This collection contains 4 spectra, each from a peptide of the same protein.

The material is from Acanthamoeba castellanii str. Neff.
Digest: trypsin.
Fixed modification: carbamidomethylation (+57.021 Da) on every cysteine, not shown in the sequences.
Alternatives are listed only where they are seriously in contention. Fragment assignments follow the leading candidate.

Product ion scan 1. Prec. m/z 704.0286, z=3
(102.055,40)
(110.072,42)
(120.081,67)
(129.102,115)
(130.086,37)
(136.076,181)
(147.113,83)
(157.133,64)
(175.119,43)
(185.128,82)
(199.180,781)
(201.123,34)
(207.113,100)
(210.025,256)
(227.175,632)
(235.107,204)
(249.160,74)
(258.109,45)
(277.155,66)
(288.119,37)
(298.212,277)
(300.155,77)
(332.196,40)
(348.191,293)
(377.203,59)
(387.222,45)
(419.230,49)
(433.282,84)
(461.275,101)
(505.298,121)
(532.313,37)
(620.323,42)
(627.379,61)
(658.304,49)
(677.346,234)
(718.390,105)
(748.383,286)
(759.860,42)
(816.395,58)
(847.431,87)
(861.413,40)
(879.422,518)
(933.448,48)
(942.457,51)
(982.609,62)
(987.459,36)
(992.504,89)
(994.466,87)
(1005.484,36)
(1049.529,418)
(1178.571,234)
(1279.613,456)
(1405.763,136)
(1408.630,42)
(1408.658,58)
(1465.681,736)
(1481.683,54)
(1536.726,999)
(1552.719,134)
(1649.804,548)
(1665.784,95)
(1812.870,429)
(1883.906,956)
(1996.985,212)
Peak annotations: 147.11 -> y1 +K, 377.20 -> y3 +TE, 505.30 -> y4 +K, 620.32 -> y5 +D, 677.35 -> y6 +G, 748.38 -> y7 +A, 879.42 -> y8 +M, 992.50 -> y9 +I, 1049.53 -> y10 +G, 1178.57 -> y11 +E, 1279.61 -> y12 +T, 1408.66 -> y13 +E, 1465.68 -> y14 +G, 1536.73 -> y15 +A, 1649.80 -> y16 +L, 1812.87 -> y17 +Y, 1883.91 -> y18 +A, 942.46 -> y18++, 1996.99 -> y19 +L, 227.18 -> b2 +IL, 298.21 -> b3 +A, 461.28 -> b4 +Y, 129.10 -> y1-H2O, 130.09 -> y1-NH3, 861.41 -> y8-H2O, 759.86 -> y15-H2O++, 816.40 -> y16-H2O++, 933.45 -> y18-H2O++, 199.18 -> a2, 433.28 -> a4, 157.13 -> int(LA-CO), 185.13 -> int(LA), 207.11 -> int(AY-CO), 235.11 -> int(AY), 249.16 -> int(YL-CO), 258.11 -> int(AGE), 277.16 -> int(YL), 288.12 -> int(GET), 300.16 -> int(EGI), 348.19 -> int(LAY), 419.23 -> int(AYLA), 102.06 -> immonium E, 136.08 -> immonium Y
Hits:
- ILAYLAGETEGIMAGDKTEK, probability 99%

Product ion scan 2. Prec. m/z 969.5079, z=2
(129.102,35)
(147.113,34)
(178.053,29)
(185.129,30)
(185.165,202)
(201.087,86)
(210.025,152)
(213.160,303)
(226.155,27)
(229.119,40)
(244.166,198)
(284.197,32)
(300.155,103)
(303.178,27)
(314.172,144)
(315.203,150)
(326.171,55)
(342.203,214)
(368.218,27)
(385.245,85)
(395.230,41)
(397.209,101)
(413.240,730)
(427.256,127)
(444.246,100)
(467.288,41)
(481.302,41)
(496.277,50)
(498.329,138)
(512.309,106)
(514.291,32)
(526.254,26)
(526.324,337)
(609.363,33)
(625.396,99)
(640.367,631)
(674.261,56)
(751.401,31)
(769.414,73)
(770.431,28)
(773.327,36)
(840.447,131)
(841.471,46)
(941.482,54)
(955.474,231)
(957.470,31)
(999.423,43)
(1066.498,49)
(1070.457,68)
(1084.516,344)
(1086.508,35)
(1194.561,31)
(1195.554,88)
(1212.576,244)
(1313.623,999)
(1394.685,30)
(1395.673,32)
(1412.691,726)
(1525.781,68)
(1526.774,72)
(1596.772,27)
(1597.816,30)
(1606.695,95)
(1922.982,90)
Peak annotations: 147.11 -> y1 +K, 244.17 -> y2 +P, 315.20 -> y3 +A, 444.25 -> y4 +E, 640.37 -> y6 +PV, 769.41 -> y7 +E, 840.45 -> y8 +A, 955.47 -> y9 +D, 1084.52 -> y10 +E, 1212.58 -> y11 +Q, 1313.62 -> y12 +T, 1412.69 -> y13 +V, 1525.78 -> y14 +I, 213.16 -> b2 +LV, 342.20 -> b3 +E, 413.24 -> b4 +A, 526.32 -> b5 +I, 625.40 -> b6 +V, 129.10 -> y1-H2O, 226.16 -> y2-H2O, 751.40 -> y7-H2O, 1066.50 -> y10-H2O, 1194.56 -> y11-H2O, 1195.55 -> y11-NH3, 1394.69 -> y13-H2O, 395.23 -> b4-H2O, 185.17 -> a2, 385.25 -> a4, 498.33 -> a5, 185.13 -> int(AI), 201.09 -> int(EA), 229.12 -> int(VE), 284.20 -> int(AIV), 300.16 -> int(VEA), 314.17 -> int(EAI), 326.17 -> int(EPV), 397.21 -> int(AEPV), 1526.77 -> y14 isotope
Hits:
- LVEAIVTQEDAEPVEAPK, probability 99%

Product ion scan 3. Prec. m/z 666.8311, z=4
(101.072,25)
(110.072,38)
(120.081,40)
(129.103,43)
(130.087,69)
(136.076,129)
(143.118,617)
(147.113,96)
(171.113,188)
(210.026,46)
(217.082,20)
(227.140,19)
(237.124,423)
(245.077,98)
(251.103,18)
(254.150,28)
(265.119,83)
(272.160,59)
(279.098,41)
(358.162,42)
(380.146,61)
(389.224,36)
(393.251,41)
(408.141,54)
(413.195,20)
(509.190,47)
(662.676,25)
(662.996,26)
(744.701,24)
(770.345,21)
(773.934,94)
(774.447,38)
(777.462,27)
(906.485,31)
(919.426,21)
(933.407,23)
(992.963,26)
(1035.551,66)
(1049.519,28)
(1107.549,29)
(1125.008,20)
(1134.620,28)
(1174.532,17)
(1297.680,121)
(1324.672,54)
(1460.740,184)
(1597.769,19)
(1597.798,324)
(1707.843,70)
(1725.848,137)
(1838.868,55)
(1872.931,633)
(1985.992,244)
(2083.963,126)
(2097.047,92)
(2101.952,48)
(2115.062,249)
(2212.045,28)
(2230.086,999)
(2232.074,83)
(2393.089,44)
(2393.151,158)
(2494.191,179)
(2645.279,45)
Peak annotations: 147.11 -> y1 +K, 393.25 -> y3 +FV, 777.46 -> y6 +LRD, 1035.55 -> y8 +EE, 1134.62 -> y9 +V, 1297.68 -> y10 +Y, 1460.74 -> y11 +Y, 1597.80 -> y12 +H, 1725.85 -> y13 +Q, 1872.93 -> y14 +F, 662.68 -> y15+++ +I, 2115.06 -> y16 +E, 2230.09 -> y17 +D, 2393.15 -> y18 +Y, 2494.19 -> y19 +T, 171.11 -> b2 +GI, 272.16 -> b3 +T, 129.10 -> y1-H2O, 130.09 -> y1-NH3, 1707.84 -> y13-H2O, 2097.05 -> y16-H2O, 1049.52 -> y16-NH3++, 254.15 -> b3-H2O, 143.12 -> a2, 217.08 -> int(DE-CO), 237.12 -> int(TY-CO), 245.08 -> int(DE), 251.10 -> int(YD-CO), 265.12 -> int(TY), 279.10 -> int(YD), 358.16 -> int(DEI), 380.15 -> int(TYD), 408.14 -> int(YDE), 413.20 -> int(FQH), 509.19 -> int(TYDE), 101.07 -> immonium Q, 110.07 -> immonium H, 120.08 -> immonium F, 136.08 -> immonium Y
Hits:
- GITYDEIFQHYYVEELRDFVK, probability 99%

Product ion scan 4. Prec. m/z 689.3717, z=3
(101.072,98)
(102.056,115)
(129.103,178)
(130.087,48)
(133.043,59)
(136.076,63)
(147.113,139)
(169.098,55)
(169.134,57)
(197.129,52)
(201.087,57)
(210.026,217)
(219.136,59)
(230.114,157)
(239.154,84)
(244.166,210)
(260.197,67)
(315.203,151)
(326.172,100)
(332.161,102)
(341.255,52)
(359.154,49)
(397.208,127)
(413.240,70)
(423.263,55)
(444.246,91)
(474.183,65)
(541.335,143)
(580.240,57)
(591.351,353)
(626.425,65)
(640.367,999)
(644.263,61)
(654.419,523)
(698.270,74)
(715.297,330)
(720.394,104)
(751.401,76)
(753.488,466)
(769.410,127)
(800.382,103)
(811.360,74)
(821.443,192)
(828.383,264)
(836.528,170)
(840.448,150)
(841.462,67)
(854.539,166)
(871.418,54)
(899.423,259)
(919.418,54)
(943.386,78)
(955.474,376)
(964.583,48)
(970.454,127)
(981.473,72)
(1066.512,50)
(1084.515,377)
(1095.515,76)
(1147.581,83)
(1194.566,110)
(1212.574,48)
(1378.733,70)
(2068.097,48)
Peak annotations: 147.11 -> y1 +K, 244.17 -> y2 +P, 315.20 -> y3 +A, 444.25 -> y4 +E, 640.37 -> y6 +PV, 769.41 -> y7 +E, 840.45 -> y8 +A, 955.47 -> y9 +D, 1084.52 -> y10 +E, 1212.57 -> y11 +Q, 341.26 -> b3 +KLV, 541.34 -> b5 +EA, 654.42 -> b6 +I, 753.49 -> b7 +V, 854.54 -> b8 +T, 129.10 -> y1-H2O, 130.09 -> y1-NH3, 751.40 -> y7-H2O, 1066.51 -> y10-H2O, 1194.57 -> y11-H2O, 836.53 -> b8-H2O, 964.58 -> b9-H2O, 626.43 -> a6, 169.10 -> int(AP), 169.13 -> int(PV-CO), 197.13 -> int(PV), 201.09 -> int(EA), 230.11 -> int(TQ), 326.17 -> int(EPV), 359.15 -> int(TQE), 397.21 -> int(AEPV), 413.24 -> int(LVEA), 474.18 -> int(TQED), 101.07 -> immonium Q, 102.06 -> immonium E
Hits:
- KLVEAIVTQEDAEPVEAPK, probability 99%
Looks chimeric with: QAHFCALAANCTEPAYIK [z=3] - 260.20 -> y2, 423.26 -> y3, 591.35 -> y5, 644.26 -> b5, 715.30 -> b6, 720.39 -> y6, 821.44 -> y7, 828.38 -> b7, 899.42 -> b8, 970.45 -> b9, 981.47 -> y8, 1095.52 -> y9

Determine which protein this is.
SAP domain-containing protein (ACA1_184730, L8H562).

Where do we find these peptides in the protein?
KLVEAIVTQEDAEPVEAPK (167-185), LVEAIVTQEDAEPVEAPK (168-185), GITYDEIFQHYYVEELRDFVK (202-222), ILAYLAGETEGIMAGDKTEK (239-258).

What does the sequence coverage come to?
That is 60 of 296 residues, so 20%.